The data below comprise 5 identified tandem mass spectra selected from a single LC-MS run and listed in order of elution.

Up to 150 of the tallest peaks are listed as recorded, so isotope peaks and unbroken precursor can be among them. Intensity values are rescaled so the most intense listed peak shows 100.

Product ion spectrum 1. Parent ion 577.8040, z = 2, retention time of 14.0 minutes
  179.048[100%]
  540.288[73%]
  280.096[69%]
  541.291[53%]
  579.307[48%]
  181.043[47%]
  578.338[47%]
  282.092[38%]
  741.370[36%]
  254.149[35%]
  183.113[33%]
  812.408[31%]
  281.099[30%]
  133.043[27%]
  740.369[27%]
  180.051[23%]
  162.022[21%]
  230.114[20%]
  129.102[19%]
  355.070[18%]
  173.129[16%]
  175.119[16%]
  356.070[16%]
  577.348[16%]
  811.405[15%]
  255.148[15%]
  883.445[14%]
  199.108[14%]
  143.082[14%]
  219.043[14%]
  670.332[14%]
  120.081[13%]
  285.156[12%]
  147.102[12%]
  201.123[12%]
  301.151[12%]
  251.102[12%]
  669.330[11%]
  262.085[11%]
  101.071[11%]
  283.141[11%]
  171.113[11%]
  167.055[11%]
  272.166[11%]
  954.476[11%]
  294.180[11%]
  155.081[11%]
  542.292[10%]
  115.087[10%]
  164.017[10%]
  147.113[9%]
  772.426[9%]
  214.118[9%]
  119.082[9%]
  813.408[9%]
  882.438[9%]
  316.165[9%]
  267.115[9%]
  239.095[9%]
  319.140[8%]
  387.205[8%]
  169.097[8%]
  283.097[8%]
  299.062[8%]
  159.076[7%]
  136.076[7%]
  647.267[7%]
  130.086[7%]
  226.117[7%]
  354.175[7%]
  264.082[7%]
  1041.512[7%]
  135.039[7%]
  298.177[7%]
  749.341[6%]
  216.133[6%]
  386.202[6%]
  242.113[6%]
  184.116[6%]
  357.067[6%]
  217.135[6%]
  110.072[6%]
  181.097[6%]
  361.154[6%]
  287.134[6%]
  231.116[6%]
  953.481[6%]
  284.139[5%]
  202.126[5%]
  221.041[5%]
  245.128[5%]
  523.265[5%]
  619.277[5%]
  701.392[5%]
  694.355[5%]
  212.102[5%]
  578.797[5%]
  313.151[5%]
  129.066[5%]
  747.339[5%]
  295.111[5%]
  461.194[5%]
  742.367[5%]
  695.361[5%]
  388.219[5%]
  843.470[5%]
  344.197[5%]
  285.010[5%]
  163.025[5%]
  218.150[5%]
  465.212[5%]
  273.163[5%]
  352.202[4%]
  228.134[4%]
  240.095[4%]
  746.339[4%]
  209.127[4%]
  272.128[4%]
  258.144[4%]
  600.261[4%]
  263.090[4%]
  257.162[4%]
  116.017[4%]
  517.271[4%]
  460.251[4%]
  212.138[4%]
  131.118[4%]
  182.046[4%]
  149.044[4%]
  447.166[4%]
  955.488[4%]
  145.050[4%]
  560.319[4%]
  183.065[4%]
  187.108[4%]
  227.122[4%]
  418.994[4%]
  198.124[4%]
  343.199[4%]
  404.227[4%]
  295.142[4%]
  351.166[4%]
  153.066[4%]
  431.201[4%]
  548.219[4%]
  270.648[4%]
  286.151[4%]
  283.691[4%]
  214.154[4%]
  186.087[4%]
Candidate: LSAAAAEPGNPR isolated at M+1
Match probability: 0.99
Marked peaks:
175.119  y(1)
540.288  y(5)
669.330  y(6)
740.369  y(7)
811.405  y(8)
953.481  y(10)
201.123  b(2)
343.199  b(4)
882.438  b(10)
255.148  y(2)-17
523.265  y(5)-17
183.113  b(2)-18
254.149  b(3)-18
173.129  a(2)
212.102  internal-SAA-18
214.118  internal-AAA
230.114  internal-SAA
285.156  internal-AAAA
301.151  internal-SAAA
184.116  b(2)-18 iso1
231.116  internal-SAA iso1
541.291  y(5) iso1
542.292  y(5) iso2
670.332  y(6) iso1
741.370  y(7) iso1
742.367  y(7) iso2
812.408  y(8) iso1
813.408  y(8) iso2
883.445  b(10) iso1
954.476  y(10) iso1
955.488  y(10) iso2

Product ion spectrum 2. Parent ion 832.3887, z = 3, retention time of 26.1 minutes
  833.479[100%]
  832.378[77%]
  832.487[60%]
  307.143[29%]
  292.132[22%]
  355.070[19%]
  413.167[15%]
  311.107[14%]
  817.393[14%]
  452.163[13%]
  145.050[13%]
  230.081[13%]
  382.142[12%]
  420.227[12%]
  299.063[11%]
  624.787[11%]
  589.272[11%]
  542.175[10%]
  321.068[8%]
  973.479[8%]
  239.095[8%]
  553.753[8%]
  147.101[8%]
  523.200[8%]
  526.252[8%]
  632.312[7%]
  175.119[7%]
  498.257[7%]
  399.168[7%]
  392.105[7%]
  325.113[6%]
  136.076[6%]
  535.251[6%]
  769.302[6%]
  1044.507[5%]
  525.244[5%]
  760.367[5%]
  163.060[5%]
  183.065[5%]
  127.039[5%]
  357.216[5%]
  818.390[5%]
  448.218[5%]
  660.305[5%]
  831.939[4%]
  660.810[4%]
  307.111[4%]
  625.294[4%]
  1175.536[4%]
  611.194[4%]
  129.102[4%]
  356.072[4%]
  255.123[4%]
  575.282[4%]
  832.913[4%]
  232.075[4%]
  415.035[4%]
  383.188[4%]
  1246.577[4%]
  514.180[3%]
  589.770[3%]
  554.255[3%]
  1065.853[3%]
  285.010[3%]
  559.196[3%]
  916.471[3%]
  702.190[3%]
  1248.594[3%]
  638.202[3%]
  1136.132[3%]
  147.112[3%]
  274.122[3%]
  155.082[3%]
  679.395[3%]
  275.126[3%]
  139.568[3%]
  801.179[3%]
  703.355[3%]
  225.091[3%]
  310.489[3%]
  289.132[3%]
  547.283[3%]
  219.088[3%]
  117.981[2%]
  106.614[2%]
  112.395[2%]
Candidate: HHSTASTAAAGGGAAAMAGVGGAGGASNAR isolated at M+1
Match probability: 0.90
Marked peaks:
175.119  y(1)
575.282  y(6)
632.312  y(7)
703.355  y(8)
760.367  y(9)
817.393  y(10)
916.471  y(11)
973.479  y(12)
1044.507  y(13)
1175.536  y(14)
1246.577  y(15)
525.244  b(12)^2+
553.753  b(13)^2+
589.272  b(14)^2+
1248.594  b(15)
624.787  b(15)^2+
660.305  b(16)^2+
274.122  internal-AAM
554.255  b(13)^2+ iso1
589.770  b(14)^2+ iso1
625.294  b(15)^2+ iso1
660.810  b(16)^2+ iso1
818.390  y(10) iso1

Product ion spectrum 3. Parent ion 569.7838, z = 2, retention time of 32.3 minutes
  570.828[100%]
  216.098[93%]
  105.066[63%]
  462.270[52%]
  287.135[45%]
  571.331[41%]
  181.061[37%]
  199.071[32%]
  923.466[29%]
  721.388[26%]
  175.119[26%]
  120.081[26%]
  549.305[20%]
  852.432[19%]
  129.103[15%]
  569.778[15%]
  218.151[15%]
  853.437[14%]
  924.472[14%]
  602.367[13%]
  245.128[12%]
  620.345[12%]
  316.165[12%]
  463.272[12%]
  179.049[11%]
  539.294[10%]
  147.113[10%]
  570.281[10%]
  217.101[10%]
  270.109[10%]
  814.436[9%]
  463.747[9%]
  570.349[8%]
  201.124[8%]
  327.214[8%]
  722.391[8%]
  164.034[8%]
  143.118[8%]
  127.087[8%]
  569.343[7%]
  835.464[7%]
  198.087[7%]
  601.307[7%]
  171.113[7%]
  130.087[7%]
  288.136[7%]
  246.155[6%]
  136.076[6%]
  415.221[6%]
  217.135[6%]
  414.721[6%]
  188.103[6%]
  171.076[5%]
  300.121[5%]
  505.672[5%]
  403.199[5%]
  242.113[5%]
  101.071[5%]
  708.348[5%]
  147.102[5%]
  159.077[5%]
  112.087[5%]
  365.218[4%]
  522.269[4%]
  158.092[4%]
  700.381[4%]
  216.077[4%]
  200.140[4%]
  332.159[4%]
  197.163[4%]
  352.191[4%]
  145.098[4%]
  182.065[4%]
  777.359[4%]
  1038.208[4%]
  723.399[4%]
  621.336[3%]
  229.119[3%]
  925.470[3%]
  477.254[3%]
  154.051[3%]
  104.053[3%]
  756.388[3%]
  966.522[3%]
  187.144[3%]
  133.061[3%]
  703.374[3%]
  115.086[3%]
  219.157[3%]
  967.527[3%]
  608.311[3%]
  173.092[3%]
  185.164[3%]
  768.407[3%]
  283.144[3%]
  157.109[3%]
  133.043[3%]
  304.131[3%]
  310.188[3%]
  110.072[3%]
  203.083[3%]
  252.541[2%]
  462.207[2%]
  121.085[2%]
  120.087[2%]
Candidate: SQAMTASPFAK
Match probability: 0.99
Marked peaks:
147.113  y(1)
218.151  y(2)
365.218  y(3)
462.270  y(4)
549.305  y(5)
620.345  y(6)
721.388  y(7)
852.432  y(8)
923.466  y(9)
216.098  b(2)
287.135  b(3)
129.103  y(1)-18
130.087  y(1)-17
200.140  y(2)-18
201.124  y(2)-17
703.374  y(7)-18
352.191  y(7)-18^2+
198.087  b(2)-18
199.071  b(2)-17
270.109  b(3)-17
188.103  a(2)
569.778  prec^2+
145.098  internal-TA-28
159.077  internal-AS
173.092  internal-TA
203.083  internal-AM
217.135  internal-PF-28
245.128  internal-PF
304.131  internal-AMT
316.165  internal-PFA
332.159  internal-SPF
403.199  internal-ASPF
101.071  imm. Q
104.053  imm. M
120.081  imm. F
121.085  imm. F iso1
217.101  b(2) iso1
219.157  y(2) iso1
288.136  b(3) iso1
463.272  y(4) iso1
570.281  prec^2+ iso1
722.391  y(7) iso1
723.399  y(7) iso2
853.437  y(8) iso1
924.472  y(9) iso1
925.470  y(9) iso2

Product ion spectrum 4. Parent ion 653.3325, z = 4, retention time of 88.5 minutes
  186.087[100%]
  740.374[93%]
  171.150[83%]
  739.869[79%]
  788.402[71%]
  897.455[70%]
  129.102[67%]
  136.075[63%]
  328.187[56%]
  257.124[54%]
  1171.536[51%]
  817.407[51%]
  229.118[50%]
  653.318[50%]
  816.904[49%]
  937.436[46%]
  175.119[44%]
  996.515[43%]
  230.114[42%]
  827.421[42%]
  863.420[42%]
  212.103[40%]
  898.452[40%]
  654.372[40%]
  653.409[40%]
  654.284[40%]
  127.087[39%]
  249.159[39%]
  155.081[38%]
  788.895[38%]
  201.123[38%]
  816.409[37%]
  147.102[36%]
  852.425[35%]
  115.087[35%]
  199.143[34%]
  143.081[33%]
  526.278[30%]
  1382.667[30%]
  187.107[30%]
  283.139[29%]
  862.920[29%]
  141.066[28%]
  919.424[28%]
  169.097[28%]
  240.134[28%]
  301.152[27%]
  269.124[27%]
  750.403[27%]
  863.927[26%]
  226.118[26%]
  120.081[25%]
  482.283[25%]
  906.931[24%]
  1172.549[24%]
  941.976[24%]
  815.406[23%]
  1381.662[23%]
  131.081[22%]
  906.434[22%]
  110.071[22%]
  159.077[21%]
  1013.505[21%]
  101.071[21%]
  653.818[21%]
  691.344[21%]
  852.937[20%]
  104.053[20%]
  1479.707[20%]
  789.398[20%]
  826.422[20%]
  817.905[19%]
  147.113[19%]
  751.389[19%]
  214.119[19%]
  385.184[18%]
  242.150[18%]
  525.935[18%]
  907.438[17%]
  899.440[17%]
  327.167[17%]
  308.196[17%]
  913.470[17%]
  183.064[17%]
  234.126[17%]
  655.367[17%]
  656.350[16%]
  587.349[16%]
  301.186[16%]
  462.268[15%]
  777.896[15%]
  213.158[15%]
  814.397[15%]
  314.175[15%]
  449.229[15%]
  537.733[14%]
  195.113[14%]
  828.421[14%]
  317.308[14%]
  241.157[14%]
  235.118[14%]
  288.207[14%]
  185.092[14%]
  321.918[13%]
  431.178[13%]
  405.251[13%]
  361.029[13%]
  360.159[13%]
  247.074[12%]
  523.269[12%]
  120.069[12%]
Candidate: LDVVSAAAASPEHDHLVAGDTAGHLR isolated at M+1
Match probability: 0.99
Marked peaks:
175.119  y(1)
288.207  y(2)
482.283  y(4)
826.422  y(8)
897.455  y(9)
449.229  y(9)^2+
996.515  y(10)
814.397  y(15)^2+
862.920  y(16)^2+
906.434  y(17)^2+
941.976  y(18)^2+
229.118  b(2)
328.187  b(3)
656.350  b(7)
751.389  y(7)-18
201.123  a(2)
110.071  imm. H
827.421  y(8) iso1
828.421  y(8) iso2
863.420  y(16)^2+ iso1
863.927  y(16)^2+ iso2
898.452  y(9) iso1
906.931  y(17)^2+ iso1
907.438  y(17)^2+ iso2

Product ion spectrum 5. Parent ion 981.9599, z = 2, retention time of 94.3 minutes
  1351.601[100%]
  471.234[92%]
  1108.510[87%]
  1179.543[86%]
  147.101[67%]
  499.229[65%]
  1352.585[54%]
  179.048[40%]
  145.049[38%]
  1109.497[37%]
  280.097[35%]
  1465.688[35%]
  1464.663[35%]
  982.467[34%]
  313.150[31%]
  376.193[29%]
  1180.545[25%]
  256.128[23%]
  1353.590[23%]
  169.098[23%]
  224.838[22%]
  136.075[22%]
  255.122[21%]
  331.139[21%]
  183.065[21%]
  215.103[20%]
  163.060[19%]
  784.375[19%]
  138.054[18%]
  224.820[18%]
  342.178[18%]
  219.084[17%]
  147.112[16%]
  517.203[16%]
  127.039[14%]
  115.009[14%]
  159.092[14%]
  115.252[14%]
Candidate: PASGWIGDAPTYSFHGGSR
Match probability: 0.90
Marked peaks:
376.193  y(4)
1108.510  y(10)
1179.543  y(11)
1351.601  y(13)
1464.663  y(14)
169.098  b(2)
256.128  b(3)
313.150  b(4)
499.229  b(5)
784.375  b(8)
471.234  a(5)
331.139  internal-SGW
136.075  imm. Y
159.092  imm. W
1180.545  y(11) iso1

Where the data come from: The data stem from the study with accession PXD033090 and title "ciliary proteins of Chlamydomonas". Taxon: Chlamydomonas reinhardtii. Protease for the digest: trypsin. Measured on Q Exactive HF (HCD).